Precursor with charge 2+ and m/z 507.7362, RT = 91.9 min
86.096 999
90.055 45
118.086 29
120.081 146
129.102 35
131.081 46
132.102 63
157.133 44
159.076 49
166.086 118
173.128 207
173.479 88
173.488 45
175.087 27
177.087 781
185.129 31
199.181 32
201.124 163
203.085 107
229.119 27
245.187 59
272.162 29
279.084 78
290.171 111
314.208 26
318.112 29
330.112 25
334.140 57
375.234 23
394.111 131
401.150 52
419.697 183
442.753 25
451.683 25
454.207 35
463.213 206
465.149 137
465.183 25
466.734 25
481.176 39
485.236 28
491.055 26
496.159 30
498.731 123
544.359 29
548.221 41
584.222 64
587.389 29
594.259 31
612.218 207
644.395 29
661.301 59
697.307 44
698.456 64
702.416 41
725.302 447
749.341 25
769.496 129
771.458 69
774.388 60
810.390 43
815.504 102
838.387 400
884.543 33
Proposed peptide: M(ox)MDAFILSA (likely, 70%); MM(ox)DAFILSA (long shot, 30%)
Positional isomers that this scan does not fully resolve.
From protein: Cytochrome P450 1B1 (CYP1B1, Q16678)
Protein positions: 292-300
Protein's organism: Homo sapiens
Neutral mass: 1013.458 Da
Ions assigned for the first candidate: 90.055 -> y1 | 177.087 -> y2 | 290.171 -> y3 | 279.084 -> b2 | 394.111 -> b3 | 465.149 -> b4 | 612.218 -> b5 | 725.302 -> b6 | 838.387 -> b7 | 159.076 -> y2-H2O | 272.162 -> y3-H2O | 330.112 -> b3-CH4SO | 401.150 -> b4-CH4SO | 548.221 -> b5-CH4SO | 661.301 -> b6-CH4SO | 774.388 -> b7-CH4SO | 584.222 -> a5 | 697.307 -> a6 | 810.390 -> a7 | 498.731 -> precursor-H2O^2+ | 173.128 -> internal LS-CO | 201.124 -> internal LS | 314.208 -> internal ILS | 318.112 -> internal MDA | 334.140 -> internal DAF | 465.183 -> internal MDAF | 86.096 -> imm L/I | 120.081 -> imm F

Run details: Taxon: Homo sapiens. Sample details: run type: fraction series; strain: SK-N-MC expressing HLA-A*02:01; material: cells; health: Ewing sarcoma; treatment: interferon gamma; dose: 100 IU/mL; time: 24 h; extract: HLA class I peptides (bb7.2 immunoprecipitation); fraction: 2. No enzymatic digestion preceded the measurement of these peptides. Fragmentation: HCD; instrument: Orbitrap Fusion.